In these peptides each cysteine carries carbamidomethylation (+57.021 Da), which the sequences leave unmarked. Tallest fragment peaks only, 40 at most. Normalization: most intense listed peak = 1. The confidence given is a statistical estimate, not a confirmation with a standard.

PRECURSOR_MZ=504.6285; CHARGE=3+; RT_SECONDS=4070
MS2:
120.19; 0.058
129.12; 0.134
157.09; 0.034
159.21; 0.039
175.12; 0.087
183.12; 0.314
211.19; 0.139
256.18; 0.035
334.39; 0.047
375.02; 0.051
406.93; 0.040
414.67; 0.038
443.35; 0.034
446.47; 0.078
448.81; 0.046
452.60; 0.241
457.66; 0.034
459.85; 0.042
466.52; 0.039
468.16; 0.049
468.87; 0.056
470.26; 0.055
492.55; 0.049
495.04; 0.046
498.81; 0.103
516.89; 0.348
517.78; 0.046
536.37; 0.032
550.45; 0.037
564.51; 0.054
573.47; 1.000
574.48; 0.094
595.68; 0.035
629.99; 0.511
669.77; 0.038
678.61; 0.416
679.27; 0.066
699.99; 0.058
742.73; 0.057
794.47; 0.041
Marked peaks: [(573.47, "y4 or y9 2+"), (629.99, "y10 2+"), (678.61, "y11 2+"), (516.89, "y8 2+"), (452.60, "y11 3+"), (129.12, "a2"), (498.81, "parent-H2O 3+"), (175.12, "y1"), (120.19, "immonium F"), (470.26, "b9 2+"), (466.52, "y7 2+")]
Best hit: GVPIITFNPLRER
Assignment confidence: 99%
Mods: none
Molecular formula: C69H114N20O18
Bonds covered: 6 of 12
Neutral mass: 1510.864 Da

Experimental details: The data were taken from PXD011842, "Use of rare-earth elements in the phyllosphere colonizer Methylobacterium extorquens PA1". The sample was prepared from Methylorubrum extorquens PA1. Experimental condition: strain: PA1; material: bacterial cells; setting: in planta (Arabidopsis thaliana phyllosphere). The digesting enzyme was trypsin. Note that the data were acquired on Orbitrap Fusion with HCD fragmentation. Fragment masses are of low resolution, good to about 0.5 m/z.